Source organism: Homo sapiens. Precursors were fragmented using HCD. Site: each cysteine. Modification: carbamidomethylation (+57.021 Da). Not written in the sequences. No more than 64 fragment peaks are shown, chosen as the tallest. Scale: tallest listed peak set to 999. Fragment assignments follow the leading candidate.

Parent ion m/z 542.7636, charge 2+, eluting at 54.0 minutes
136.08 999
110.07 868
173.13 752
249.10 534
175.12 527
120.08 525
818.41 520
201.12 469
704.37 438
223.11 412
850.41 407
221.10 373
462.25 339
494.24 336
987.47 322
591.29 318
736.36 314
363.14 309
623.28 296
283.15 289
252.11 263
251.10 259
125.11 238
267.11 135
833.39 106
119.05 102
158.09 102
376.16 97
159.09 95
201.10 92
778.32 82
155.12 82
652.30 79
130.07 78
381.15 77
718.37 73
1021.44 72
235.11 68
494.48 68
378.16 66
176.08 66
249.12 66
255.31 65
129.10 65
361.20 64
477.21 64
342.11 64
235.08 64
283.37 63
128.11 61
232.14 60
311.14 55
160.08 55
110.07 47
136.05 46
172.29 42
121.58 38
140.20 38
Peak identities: 110.07 is Imm-H | 158.09 is y1-NH3 | 159.09 is Imm-W | 175.12 is y1 | 249.10 is b2-H2O | 267.11 is b2 | 361.20 is y2 | 363.14 is b3-H2O | 381.15 is b3 | 462.25 is y3 | 477.21 is b4-NH3 | 494.24 is b4 | 591.29 is y4 | 623.28 is b5 | 704.37 is y5 | 818.41 is y6
Best match: EHNLETWR
P(correct): 0.99
Molecular formula: C47H69N15O15
Explained intensity: 40%
Bond coverage: 6 of 7
Source protein: Guanine nucleotide-binding protein-like 1 (GNL1, P36915)
Taxon: Homo sapiens
Order not fixed by the main ion series: E1-H2